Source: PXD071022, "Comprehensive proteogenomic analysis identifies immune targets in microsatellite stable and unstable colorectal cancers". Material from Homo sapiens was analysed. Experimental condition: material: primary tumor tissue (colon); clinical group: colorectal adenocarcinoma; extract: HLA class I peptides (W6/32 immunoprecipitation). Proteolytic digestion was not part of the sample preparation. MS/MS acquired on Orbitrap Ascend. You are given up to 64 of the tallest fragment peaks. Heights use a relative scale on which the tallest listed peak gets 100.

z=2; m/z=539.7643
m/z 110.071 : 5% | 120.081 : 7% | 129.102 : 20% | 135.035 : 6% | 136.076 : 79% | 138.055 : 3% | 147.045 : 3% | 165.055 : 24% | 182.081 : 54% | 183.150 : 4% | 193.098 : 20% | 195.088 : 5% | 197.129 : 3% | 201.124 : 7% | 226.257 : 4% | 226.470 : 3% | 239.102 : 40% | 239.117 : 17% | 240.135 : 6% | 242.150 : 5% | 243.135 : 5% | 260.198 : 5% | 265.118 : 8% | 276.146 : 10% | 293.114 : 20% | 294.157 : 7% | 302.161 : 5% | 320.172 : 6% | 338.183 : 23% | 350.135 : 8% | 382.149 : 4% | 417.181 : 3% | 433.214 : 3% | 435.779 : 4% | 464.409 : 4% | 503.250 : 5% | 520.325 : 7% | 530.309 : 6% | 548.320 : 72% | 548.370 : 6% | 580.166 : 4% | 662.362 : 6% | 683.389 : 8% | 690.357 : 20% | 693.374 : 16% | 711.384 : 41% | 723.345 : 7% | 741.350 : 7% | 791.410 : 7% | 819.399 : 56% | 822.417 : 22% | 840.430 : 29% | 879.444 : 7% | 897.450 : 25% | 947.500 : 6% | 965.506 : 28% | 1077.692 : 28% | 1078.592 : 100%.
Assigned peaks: y1 +Y at 182.08 | y2 +G at 239.10 | y6 at 741.35 | b2 +HT at 239.12 | b3 +V at 338.18 | b5 +PI at 548.32 | b6 +Y at 711.38 | b7 +E at 840.43 | b8 +G at 897.45 | y3-H2O at 350.14 | y6-H2O at 723.35 | b3-H2O at 320.17 | b5-H2O at 530.31 | b6-H2O at 693.37 | b7-H2O at 822.42 | b8-H2O at 879.44 | a5 at 520.33 | a6 at 683.39 | int(VP) at 197.13 | int(TV) at 201.12 | int(YE-CO) at 265.12 | int(YE) at 293.11 | int(PIYE) at 503.25 | H immonium at 110.07 | Y immonium at 136.08
Assignment: HTVPIYEGY (99%)
Molecular formula: C51H71N11O15; Calculated monoisotopic mass: 1077.5131 Da; Precursor error: +0.9 ppm; Share of listed intensity explained: 56%; Bonds covered: 6 of 8; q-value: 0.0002; Order not fixed by the main ion series: H1-T2, P4-I5